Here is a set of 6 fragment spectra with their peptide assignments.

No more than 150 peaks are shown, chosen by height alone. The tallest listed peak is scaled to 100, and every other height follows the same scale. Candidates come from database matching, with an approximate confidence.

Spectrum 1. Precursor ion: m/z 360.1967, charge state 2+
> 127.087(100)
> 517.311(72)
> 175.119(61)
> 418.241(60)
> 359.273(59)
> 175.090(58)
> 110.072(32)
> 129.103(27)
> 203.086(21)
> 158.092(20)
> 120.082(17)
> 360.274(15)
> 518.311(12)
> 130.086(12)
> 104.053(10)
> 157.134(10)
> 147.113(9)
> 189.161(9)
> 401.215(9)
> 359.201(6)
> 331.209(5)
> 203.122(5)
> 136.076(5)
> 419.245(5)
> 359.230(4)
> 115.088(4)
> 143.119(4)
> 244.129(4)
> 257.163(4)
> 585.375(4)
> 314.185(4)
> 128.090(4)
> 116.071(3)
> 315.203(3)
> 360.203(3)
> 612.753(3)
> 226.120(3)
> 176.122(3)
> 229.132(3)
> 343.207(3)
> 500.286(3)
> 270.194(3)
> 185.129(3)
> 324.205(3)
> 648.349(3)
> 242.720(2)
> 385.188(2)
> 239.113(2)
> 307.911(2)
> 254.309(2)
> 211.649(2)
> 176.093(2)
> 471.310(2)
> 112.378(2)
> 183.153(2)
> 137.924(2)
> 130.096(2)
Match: AMVSGVR, 99%
Error: -1.0 ppm
Intensity explained: 49%
Protein's organism: Neurospora crassa
Stretches of unproven order: G5-V6
Peak identities:
175.119  y(1)
331.209  y(3)
418.241  y(4)
517.311  y(5)
648.349  y(6)
203.086  b(2)
158.092  y(1)-NH3
257.163  y(2)-NH3
314.185  y(3)-NH3
401.215  y(4)-NH3
500.286  y(5)-NH3
175.090  a(2)
226.120  internal VSG-H2O
244.129  internal VSG
104.053  M immonium
176.093  a(2)+i
176.122  y(1)+i
419.245  y(4)+i
518.311  y(5)+i

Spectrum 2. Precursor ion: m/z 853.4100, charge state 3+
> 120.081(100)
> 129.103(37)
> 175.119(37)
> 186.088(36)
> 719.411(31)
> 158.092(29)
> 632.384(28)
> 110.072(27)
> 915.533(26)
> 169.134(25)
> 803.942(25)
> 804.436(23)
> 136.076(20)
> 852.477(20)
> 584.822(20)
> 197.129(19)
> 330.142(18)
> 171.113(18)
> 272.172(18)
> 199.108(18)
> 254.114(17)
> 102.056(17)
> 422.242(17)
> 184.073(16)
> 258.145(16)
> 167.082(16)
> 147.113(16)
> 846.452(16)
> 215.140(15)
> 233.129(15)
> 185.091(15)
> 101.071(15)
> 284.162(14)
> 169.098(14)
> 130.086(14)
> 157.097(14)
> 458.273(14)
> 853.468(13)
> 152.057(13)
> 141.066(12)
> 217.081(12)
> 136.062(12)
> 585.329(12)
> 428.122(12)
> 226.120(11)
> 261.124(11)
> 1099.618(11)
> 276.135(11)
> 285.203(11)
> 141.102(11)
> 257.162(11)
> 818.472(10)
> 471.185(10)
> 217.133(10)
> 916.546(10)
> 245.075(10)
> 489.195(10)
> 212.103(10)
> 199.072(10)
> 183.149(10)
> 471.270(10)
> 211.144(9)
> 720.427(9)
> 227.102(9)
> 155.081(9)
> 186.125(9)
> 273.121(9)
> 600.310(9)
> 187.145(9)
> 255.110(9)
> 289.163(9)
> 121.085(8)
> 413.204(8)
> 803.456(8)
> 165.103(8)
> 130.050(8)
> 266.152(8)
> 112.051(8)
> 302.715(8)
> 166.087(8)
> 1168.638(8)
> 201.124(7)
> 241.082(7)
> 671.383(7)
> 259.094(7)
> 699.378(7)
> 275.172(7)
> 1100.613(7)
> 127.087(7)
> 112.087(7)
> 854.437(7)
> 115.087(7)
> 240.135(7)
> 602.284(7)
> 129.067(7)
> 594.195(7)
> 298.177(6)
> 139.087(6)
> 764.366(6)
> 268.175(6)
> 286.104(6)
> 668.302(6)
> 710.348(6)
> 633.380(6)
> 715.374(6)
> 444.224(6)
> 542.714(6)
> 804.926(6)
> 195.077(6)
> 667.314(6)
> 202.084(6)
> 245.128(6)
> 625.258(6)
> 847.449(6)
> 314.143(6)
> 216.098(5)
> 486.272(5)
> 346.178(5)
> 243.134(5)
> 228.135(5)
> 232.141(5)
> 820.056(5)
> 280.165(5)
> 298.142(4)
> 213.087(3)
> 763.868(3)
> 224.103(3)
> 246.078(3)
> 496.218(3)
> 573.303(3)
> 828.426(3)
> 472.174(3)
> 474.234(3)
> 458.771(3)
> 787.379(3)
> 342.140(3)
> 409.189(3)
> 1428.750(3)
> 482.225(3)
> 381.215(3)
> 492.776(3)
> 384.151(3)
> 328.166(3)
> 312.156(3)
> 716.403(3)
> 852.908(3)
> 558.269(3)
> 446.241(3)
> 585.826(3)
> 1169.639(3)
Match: NASSEITLSEPYS[Phospho]PSPVSPLFQK, 90% / NASSEITLSEPYSPS[Phospho]PVSPLFQK, 5%
Error: +3.6 ppm
Intensity explained: 40%
Protein's organism: Neurospora crassa
Stretches of unproven order: N1-A2, S4-E5, T7-E10, P11-S13, P14-S15, P19-L20
Peak identities (first sequence):
147.113  y(1)
275.172  y(2)
422.242  y(3)
632.384  y(5)
719.411  y(6)
818.472  y(7)
915.533  y(8)
458.273  y(8)²⁺
1099.618  y(10)
763.868  y(13)²⁺
186.088  b(2)
273.121  b(3)
489.195  b(5)
602.284  b(6)
129.103  y(1)-H2O
130.086  y(1)-NH3
257.162  y(2)-H2O
258.145  y(2)-NH3
492.776  y(9)-H2O²⁺
1168.638  y(11)-H3PO4
584.822  y(11)-H3PO4²⁺
1428.750  y(13)-H3PO4
255.110  b(3)-H2O
342.140  b(4)-H2O
471.185  b(5)-H2O
472.174  b(5)-NH3
158.092  a(2)
245.128  a(3)
266.152  internal SPV-H2O
280.165  internal SPL-H2O
284.162  internal SPV
298.177  internal SPL
381.215  internal PSPV
428.122  internal PYS[Phospho]
486.272  internal PLFQ
101.071  Q immonium
102.056  E immonium
120.081  F immonium
136.076  Y immonium
121.085  F immonium+i
458.771  y(8)²⁺+i
585.329  y(11)-H3PO4²⁺+i
585.826  y(11)-H3PO4²⁺+2i
1100.613  y(10)+i
1169.639  y(11)-H3PO4+i

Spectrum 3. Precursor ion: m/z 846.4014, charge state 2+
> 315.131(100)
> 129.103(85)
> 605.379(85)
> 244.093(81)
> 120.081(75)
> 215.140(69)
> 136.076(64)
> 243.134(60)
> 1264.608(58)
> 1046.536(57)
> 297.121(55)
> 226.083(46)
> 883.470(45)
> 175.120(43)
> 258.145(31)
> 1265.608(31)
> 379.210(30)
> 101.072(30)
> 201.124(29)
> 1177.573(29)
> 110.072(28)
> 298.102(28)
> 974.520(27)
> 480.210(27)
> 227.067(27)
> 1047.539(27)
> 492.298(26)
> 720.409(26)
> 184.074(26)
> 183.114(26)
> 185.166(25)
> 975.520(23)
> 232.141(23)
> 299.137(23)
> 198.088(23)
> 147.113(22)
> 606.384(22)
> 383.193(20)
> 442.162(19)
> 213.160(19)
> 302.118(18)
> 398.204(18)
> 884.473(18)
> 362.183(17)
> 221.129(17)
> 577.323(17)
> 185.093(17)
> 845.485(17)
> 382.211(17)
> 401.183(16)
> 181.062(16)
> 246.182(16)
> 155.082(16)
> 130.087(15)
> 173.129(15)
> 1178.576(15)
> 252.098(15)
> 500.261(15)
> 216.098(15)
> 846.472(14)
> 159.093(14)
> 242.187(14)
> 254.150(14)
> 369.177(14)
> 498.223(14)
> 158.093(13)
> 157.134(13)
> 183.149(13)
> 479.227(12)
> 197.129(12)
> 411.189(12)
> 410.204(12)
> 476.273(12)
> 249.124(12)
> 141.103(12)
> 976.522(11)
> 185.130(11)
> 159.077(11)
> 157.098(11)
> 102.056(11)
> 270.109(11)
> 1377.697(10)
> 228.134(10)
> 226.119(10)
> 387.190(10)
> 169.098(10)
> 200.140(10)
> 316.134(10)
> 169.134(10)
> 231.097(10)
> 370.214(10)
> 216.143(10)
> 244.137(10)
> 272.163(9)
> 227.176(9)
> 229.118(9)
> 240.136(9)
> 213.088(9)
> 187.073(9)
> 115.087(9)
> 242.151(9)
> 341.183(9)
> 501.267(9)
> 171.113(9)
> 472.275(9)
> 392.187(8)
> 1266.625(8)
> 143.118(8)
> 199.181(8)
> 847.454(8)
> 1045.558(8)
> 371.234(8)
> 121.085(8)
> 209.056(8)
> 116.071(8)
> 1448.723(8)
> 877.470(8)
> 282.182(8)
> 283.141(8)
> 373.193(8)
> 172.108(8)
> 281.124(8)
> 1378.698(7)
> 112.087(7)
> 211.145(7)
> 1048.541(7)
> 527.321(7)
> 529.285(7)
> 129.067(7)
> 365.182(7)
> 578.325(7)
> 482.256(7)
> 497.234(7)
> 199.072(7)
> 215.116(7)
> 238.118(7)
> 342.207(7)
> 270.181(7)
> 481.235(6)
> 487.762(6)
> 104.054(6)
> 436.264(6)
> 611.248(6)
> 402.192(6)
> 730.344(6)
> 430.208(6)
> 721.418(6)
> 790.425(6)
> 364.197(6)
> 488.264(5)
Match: QDALSMYYDIIFGR, 90%
Error: -8.4 ppm
Intensity explained: 52%
Protein's organism: Neurospora crassa
Stretches of unproven order: Q1-D2
Peak identities:
175.120  y(1)
232.141  y(2)
379.210  y(3)
492.298  y(4)
605.379  y(5)
720.409  y(6)
883.470  y(7)
1046.536  y(8)
1177.573  y(9)
1264.608  y(10)
1377.697  y(11)
1448.723  y(12)
244.093  b(2)
315.131  b(3)
158.093  y(1)-NH3
215.116  y(2)-NH3
362.183  y(3)-NH3
226.083  b(2)-H2O
227.067  b(2)-NH3
297.121  b(3)-H2O
298.102  b(3)-NH3
410.204  b(4)-H2O
411.189  b(4)-NH3
497.234  b(5)-H2O
498.223  b(5)-NH3
101.072  a(1)
216.098  a(2)
157.134  internal AL-CO
159.077  internal DA-CO
173.129  internal LS-CO
183.114  internal LS-H2O
185.130  internal AL
187.073  internal DA
199.181  internal II-CO
201.124  internal LS
227.176  internal II
229.118  internal DI
254.150  internal ALS-H2O
272.163  internal ALS
387.190  internal DALS
442.162  internal YYD
104.054  M immonium
112.087  R-NH3 immonium
120.081  F immonium
136.076  Y immonium
121.085  F immonium+i
316.134  b(3)+i
606.384  y(5)+i
721.418  y(6)+i
884.473  y(7)+i
1047.539  y(8)+i
1048.541  y(8)+2i
1178.576  y(9)+i
1265.608  y(10)+i
1378.698  y(11)+i

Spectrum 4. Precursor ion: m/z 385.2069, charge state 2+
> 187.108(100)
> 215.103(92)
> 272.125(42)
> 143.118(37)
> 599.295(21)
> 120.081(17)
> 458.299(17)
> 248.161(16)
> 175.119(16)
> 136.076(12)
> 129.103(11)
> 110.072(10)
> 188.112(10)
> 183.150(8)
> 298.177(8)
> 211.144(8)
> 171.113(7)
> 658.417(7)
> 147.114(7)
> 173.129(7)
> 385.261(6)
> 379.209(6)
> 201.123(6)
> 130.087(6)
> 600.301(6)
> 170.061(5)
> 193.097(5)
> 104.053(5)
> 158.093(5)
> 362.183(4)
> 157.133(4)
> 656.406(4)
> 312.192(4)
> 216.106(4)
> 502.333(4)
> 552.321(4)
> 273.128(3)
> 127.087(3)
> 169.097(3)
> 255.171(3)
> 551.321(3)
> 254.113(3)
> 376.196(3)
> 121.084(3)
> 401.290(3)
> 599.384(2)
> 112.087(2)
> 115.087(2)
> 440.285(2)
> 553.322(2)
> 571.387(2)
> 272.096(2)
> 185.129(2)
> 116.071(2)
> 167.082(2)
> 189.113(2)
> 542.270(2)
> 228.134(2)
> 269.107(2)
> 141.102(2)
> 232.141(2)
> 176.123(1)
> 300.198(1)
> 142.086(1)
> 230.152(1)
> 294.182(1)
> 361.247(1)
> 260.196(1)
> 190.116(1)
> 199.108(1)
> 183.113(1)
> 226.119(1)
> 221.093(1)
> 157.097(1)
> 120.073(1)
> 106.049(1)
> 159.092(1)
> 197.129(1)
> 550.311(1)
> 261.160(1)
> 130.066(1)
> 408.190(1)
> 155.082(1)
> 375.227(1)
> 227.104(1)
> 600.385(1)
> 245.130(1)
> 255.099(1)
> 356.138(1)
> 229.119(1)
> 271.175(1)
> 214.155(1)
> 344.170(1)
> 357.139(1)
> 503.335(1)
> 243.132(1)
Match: GLGYFGR, 90%
Error: +9.6 ppm
Intensity explained: 23%
Protein's organism: Neurospora crassa
Stretches of unproven order: G1-L2
Peak identities:
175.119  y(1)
232.141  y(2)
379.209  y(3)
542.270  y(4)
599.295  y(5)
171.113  b(2)
228.134  b(3)
158.093  y(1)-NH3
362.183  y(3)-NH3
143.118  a(2)
376.196  prec-H2O²⁺
112.087  R-NH3 immonium
120.081  F immonium
136.076  Y immonium
121.084  F immonium+i
176.123  y(1)+i
600.301  y(5)+i

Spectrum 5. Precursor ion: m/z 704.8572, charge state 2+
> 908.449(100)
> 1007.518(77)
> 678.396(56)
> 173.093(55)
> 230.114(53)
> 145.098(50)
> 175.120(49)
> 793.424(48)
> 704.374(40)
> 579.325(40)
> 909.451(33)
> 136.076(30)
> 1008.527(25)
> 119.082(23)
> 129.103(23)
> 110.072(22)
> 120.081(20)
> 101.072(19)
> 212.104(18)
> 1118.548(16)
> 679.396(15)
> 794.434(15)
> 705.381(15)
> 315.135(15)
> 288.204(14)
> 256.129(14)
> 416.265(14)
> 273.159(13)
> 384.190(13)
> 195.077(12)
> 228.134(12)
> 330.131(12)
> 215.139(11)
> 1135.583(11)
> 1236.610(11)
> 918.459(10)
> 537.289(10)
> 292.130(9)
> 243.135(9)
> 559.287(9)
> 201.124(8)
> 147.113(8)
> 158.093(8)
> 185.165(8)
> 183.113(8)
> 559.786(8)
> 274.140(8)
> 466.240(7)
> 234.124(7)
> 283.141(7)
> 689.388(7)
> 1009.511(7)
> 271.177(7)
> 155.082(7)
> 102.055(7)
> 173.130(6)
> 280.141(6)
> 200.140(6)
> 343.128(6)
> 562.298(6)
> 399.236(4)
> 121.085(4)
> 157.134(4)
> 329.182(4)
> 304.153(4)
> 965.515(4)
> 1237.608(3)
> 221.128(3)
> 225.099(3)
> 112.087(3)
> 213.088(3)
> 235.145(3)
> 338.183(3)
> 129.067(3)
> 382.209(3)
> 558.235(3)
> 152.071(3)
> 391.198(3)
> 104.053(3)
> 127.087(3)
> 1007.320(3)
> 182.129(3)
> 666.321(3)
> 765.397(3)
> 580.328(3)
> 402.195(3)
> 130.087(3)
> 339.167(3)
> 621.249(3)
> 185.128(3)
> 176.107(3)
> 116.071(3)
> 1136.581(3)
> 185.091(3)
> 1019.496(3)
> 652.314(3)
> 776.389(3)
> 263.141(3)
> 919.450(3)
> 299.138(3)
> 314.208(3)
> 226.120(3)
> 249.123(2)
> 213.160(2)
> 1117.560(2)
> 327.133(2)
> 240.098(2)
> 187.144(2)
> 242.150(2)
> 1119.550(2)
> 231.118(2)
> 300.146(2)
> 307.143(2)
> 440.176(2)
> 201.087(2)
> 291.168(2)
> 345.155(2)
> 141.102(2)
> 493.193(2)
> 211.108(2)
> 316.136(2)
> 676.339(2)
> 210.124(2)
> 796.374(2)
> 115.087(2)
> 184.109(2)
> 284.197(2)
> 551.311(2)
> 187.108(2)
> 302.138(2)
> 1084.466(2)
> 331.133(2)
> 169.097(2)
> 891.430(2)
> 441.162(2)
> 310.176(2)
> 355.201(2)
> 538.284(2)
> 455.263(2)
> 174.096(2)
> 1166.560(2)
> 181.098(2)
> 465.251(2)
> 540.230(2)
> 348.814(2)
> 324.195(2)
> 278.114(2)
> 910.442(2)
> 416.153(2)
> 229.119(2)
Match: TATQVDDVYQIR, 99%
Error: +0.3 ppm
Intensity explained: 65%
Protein's organism: Neurospora crassa
Stretches of unproven order: T1-A2
Peak identities:
175.120  y(1)
288.204  y(2)
416.265  y(3)
579.325  y(4)
678.396  y(5)
793.424  y(6)
908.449  y(7)
1007.518  y(8)
1135.583  y(9)
1236.610  y(10)
173.093  b(2)
274.140  b(3)
402.195  b(4)
158.093  y(1)-NH3
271.177  y(2)-NH3
399.236  y(3)-NH3
562.298  y(4)-NH3
776.389  y(6)-NH3
891.430  y(7)-NH3
1117.560  y(9)-H2O
1118.548  y(9)-NH3
559.287  y(9)-H2O²⁺
155.082  b(2)-H2O
256.129  b(3)-H2O
384.190  b(4)-H2O
145.098  a(2)
200.140  internal QV-CO
212.104  internal TQ-H2O
228.134  internal QV
230.114  internal TQ
235.145  internal VY-CO
242.150  internal QI
263.141  internal VY
292.130  internal YQ
329.182  internal TQV
330.131  internal VDD
391.198  internal VYQ
493.193  internal DDVY
101.072  Q immonium
112.087  R-NH3 immonium
136.076  Y immonium
174.096  b(2)+i
231.118  internal TQ+i
331.133  internal VDD+i
559.786  y(9)-H2O²⁺+i
580.328  y(4)+i
679.396  y(5)+i
794.434  y(6)+i
909.451  y(7)+i
1008.527  y(8)+i
1119.550  y(9)-NH3+i
1136.581  y(9)+i
1237.608  y(10)+i

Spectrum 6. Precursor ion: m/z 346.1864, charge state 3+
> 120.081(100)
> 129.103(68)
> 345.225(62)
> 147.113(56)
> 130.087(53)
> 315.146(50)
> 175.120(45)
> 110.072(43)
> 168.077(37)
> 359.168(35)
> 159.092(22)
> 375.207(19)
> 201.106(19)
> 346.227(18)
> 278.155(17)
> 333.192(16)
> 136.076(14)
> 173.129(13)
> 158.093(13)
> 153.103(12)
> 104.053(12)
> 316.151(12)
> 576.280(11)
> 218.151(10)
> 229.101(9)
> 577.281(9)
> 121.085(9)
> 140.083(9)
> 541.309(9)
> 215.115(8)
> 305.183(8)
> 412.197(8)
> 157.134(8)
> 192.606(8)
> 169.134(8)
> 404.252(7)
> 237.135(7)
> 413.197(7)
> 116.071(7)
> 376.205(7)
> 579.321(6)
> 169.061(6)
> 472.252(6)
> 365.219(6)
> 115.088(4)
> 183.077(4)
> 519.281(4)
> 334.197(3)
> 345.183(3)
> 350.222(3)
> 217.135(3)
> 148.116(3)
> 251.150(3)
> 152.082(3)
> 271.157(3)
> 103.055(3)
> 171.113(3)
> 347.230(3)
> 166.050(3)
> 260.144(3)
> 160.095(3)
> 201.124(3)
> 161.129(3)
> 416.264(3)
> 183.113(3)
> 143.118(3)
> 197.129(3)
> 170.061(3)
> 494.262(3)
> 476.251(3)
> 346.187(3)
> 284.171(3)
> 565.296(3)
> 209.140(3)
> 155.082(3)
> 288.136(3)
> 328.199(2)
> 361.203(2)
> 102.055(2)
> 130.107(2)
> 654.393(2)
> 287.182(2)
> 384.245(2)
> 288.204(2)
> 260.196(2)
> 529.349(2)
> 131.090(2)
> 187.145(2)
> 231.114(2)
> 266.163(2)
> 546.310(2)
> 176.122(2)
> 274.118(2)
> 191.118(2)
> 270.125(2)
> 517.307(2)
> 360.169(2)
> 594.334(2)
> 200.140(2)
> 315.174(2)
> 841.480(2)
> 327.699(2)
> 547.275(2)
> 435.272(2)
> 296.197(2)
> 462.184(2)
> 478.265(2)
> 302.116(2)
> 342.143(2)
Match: RSDIAEFAK, 99%
Error: +2.4 ppm
Intensity explained: 36%
Protein's organism: Neurospora crassa
Stretches of unproven order: R1-D3
Peak identities:
147.113  y(1)
218.151  y(2)
365.219  y(3)
183.113  y(3)²⁺
494.262  y(4)
565.296  y(5)
359.168  b(3)
472.252  b(4)
129.103  y(1)-H2O
130.087  y(1)-NH3
200.140  y(2)-H2O
201.124  y(2)-NH3
476.251  y(4)-H2O
342.143  b(3)-NH3
346.187  prec³⁺
316.151  internal SDI
102.055  E immonium
120.081  F immonium
121.085  F immonium+i
130.107  y(1)-H2O+i
131.090  y(1)-NH3+i
148.116  y(1)+i
360.169  b(3)+i

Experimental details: The sample comes from Neurospora crassa. Cleaved with trypsin. Mass spectrometer used: Q Exactive.